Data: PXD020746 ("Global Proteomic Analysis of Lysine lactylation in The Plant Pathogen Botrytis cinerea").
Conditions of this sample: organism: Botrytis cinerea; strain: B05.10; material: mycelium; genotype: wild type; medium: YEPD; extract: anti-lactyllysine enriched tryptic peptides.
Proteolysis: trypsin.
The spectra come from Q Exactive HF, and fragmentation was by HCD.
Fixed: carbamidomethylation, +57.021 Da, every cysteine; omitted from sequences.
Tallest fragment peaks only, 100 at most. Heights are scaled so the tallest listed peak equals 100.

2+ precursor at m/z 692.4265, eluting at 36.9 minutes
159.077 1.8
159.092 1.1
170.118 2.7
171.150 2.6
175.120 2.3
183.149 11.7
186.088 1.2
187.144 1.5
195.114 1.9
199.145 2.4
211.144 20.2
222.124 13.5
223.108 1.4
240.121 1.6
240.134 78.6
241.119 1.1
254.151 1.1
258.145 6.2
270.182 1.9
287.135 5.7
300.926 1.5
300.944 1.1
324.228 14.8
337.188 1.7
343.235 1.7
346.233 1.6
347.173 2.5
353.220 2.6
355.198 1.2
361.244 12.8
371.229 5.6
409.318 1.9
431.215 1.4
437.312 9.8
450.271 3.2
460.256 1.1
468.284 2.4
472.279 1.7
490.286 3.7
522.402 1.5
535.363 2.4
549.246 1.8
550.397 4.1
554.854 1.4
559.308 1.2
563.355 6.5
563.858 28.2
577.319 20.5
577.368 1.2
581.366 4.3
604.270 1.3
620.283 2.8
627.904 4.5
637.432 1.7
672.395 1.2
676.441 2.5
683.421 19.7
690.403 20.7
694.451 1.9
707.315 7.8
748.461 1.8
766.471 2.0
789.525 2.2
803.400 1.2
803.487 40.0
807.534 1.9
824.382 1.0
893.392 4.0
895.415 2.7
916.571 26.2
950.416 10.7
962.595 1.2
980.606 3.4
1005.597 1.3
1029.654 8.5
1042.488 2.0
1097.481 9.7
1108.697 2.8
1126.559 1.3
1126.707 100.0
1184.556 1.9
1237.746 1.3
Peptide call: EKPLILLSEK(+86.04)K (prob. 0.65); EKPLLLLSEK(+86.04)K (prob. 0.25)
Interpreted peaks for the leading candidate:
ion	m/z
int(PL-CO)	183.149
int(PL)	211.144
b2-H2O	240.134
b2-NH3	241.119
b2	258.145
int(PLI)	324.228
b3-H2O	337.188
y2-H2O	343.235
b3	355.198
y2	361.244
int(SEK(+86.04))	431.215
int(PLIL)	437.312
b4-H2O	450.271
b4	468.284
y3-H2O	472.279
y3	490.286
int(PLILL)	550.397
y9-H2O++	554.854
y4-H2O	559.308
b5-H2O	563.355
y9++	563.858
y4	577.319
b5	581.366
y10++	627.904
int(PLILLS)	637.432
y5-H2O	672.395
b6-H2O	676.441
precursor-H2O++	683.421
y5	690.403
b6	694.451
b7-H2O	789.525
y6	803.487
b7	807.534
y7	916.571
b9-H2O	1005.597
y8	1029.654
y9-H2O	1108.697
y9	1126.707
b10	1237.746